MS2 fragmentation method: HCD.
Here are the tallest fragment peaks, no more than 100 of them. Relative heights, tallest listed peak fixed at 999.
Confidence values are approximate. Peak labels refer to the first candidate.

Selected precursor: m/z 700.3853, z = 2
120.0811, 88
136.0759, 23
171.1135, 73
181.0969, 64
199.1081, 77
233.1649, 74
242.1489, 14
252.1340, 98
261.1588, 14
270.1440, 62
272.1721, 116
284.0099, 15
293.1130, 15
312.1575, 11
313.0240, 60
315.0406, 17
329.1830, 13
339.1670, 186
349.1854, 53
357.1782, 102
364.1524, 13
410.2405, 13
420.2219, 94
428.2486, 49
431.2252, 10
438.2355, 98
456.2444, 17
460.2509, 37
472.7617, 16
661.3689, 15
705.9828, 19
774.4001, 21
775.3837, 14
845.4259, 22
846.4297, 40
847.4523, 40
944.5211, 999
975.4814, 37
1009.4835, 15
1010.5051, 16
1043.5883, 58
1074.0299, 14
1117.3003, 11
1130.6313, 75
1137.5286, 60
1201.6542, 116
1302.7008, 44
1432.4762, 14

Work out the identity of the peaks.
272.1721 = y2 +PR, 661.3689 = y5 +FIE, 847.4523 = y7 +SV, 944.5211 = y8 +P, 472.7617 = y8^2, 1043.5883 = y9 +V, 1130.6313 = y10 +S, 1201.6542 = y11 +A, 1302.7008 = y12 +T, 199.1081 = b2 +PT, 270.1440 = b3 +A, 357.1782 = b4 +S, 456.2444 = b5 +V, 181.0969 = b2-H2O, 252.1340 = b3-H2O, 339.1670 = b4-H2O, 438.2355 = b5-H2O, 171.1135 = a2, 242.1489 = a3, 329.1830 = a4, 428.2486 = a5, 233.1649 = internal FI-CO, 261.1588 = internal FI, 120.0811 = imm. F

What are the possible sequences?
PTASVPSVFIEPR (99%)

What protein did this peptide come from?
UPF0606 protein KIAA1549 (KIAA1549, Q9HCM3), residues 1578 to 1590.